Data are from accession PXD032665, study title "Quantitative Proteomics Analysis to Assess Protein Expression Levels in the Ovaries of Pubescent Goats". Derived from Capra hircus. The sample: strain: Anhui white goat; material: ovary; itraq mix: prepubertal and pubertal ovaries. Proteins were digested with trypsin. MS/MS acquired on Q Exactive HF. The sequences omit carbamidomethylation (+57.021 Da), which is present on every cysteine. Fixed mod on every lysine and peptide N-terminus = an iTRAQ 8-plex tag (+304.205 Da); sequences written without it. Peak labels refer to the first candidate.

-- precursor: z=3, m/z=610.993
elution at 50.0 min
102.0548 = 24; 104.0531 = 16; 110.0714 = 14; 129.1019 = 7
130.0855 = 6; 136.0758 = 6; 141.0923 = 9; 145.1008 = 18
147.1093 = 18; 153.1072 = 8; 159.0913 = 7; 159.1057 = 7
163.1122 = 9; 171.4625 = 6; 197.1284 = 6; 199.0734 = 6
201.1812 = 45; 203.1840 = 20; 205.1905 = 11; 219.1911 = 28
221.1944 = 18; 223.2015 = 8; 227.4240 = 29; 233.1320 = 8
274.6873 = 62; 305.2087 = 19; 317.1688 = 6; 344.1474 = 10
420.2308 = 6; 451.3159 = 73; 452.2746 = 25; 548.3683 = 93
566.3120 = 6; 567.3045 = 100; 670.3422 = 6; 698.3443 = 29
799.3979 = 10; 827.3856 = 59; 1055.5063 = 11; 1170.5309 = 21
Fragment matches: imm(E) (102.0548) | imm(M) (104.0531) | y(2)++ (274.6873) | tag ion (305.2087) | y(1) (451.3159) | b(1) (452.2746) | y(2) (548.3683) | b(2) (567.3045) | b(3) (698.3443) | b(4) (827.3856) | b(7) (1170.5309)
Call: FDMELDDLPK [99%]
Mods: only the fixed ones
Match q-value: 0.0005
Order not shown by the fragments: L5-D7